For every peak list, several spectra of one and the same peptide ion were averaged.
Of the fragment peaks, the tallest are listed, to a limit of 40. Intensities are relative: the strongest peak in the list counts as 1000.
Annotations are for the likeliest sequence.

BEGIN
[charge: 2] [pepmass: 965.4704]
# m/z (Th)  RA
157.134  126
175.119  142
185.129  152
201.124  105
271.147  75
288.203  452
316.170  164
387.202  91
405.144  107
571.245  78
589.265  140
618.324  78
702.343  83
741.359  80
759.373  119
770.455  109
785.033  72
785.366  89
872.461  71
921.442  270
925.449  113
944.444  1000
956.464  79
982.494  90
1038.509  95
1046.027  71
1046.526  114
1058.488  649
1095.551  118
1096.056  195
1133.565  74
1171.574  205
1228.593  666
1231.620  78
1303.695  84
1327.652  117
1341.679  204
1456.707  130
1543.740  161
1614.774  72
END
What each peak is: 944.444 (y9+), 1228.593 (y12+), 1058.488 (y10+), 288.203 (y2+), 921.442 (y18-NH3++), 1171.574 (y11+), 1341.679 (y13+), 316.170 (b3+), 1543.740 (y15+), 185.129 (b2+), 175.119 (y1+), 589.265 (b6+), 1456.707 (y14+), 157.134 (a2+), 759.373 (b8+), 405.144 (int MASD), 387.202 (b4+), 702.343 (b7+), 741.359 (b8-H2O+), 956.464 (precursor-H2O++), 618.324 (y6+), 1614.774 (y16+), 872.461 (b9+)
Putative IDs:
* AIMASDLGLNPNS(+27.99)AGSDIR (90%)
* AIMASDLGLNPNSAGS(+27.99)DIR (5%)
Mods: formylation on S13; Chemical formula: C79H132N24O30S; Calculated mass: 1928.9262 Da

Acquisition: The sample derives from Escherichia coli. Peptide fragmentation: HCD.